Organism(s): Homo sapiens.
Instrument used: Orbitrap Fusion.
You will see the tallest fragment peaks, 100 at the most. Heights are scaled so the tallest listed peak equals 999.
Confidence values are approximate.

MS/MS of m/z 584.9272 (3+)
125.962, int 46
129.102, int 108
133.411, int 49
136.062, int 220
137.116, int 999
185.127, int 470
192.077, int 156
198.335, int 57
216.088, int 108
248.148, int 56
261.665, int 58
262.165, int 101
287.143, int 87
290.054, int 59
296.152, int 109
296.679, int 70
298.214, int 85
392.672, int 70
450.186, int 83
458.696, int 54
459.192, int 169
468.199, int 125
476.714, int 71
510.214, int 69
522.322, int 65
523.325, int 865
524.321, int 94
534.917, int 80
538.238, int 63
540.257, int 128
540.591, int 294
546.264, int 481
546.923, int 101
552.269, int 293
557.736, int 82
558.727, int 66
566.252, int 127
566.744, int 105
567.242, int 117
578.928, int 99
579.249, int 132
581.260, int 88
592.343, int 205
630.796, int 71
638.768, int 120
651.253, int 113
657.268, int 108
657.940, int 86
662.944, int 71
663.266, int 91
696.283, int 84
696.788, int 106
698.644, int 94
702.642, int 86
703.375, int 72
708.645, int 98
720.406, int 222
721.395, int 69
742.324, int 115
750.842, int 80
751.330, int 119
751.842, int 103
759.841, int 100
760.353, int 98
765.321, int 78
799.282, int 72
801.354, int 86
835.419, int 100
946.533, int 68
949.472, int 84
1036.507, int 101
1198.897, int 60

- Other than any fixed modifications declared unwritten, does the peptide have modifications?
  Reportable modification: yes; a heavy SILAC label on K1, phosphorylation on S10 and a heavy SILAC label on R14.

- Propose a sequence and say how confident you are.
  1. K[+8.0142]EESHSNDQS[+79.9663]PQIR[+10.0083]	99%

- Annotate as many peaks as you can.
  - y1, 185.127
- b2-18, 248.148
- y4^2, 262.165
- y5-98^2, 296.679
- y2, 298.214
- y7-17^2, 458.696
- b8-18^2, 459.192
- b8^2, 468.199
- y4, 523.325
- y4+i, 524.321
- prec-98^3, 552.269
- y9-18^2, 558.727
- b10-98^2, 566.744
- b10-98^2+i, 567.242
- prec-18^3, 578.928
- prec-17^3, 579.249
- y5-98, 592.343
- y11-98^2, 630.796
- y6-98, 720.406
- y13-98^2, 759.841
- y13-98^2+i, 760.353
- y6-17, 801.354
- y7-98, 835.419
- y8-98, 949.472
- y9-98, 1036.507

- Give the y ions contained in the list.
  y1, y2 and y4.

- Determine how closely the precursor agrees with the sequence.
  The calculated m/z comes out at 584.9271, for an error of +0.2 ppm.